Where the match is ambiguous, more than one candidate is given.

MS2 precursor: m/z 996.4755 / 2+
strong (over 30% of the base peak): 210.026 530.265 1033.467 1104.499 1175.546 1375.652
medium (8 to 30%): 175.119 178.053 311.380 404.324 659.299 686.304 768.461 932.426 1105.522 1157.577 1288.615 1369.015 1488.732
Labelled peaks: 175.119 is y1; 530.265 is y5; 659.299 is y6; 686.304 is b7-H2O; 932.426 is y8; 1033.467 is y9; 1104.499 is y10; 1175.546 is y11; 1288.615 is y12; 1375.652 is y13; 1488.732 is y14
Likeliest peptide: TESGELSLAATC[Carbamidomethyl]IEPNSGR [almost certain, 99%]
Molecular formula: C80H134N24O33S | Calculated mass: 1990.9266 Da | Matched intensity: 74% | Backbone bonds with an ion: 10 of 18 | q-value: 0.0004 | Observed mass: 1990.936 Da

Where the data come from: The study compares short-read, long-read and hybrid metagenomic assemblies for gene and protein prediction. For one human fecal sample from a healthy volunteer, metatranscriptomic and metaproteomic data were used to check the metagenome-based protein predictions. The single metaproteomic run is searched against the predicted protein databases. Sample conditions: organism: human gut metagenome; material: feces; clinical group: healthy; extract: protein fraction from sequential DNA/RNA/protein extraction, in-gel tryptic digest. The protease used was trypsin. Instrument: Q Exactive HF.